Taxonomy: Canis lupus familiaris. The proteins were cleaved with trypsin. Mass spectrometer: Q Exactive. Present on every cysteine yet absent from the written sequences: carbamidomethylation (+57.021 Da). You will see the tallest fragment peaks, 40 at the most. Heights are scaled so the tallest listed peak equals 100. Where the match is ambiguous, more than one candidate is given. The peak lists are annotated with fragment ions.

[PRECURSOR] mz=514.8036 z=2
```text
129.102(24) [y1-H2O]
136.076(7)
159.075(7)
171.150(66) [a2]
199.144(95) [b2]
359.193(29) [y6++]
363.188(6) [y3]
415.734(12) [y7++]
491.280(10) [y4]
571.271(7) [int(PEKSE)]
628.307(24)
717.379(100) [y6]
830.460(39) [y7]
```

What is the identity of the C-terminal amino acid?
Lysine, symbol K.

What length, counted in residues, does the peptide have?
9 residues.

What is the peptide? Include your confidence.
VVIPEKSEK
Conf.: near certain
Alternative assignments: n/a

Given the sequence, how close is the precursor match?
Using the theoretical m/z of 514.8030, one obtains an error of +1.2 ppm.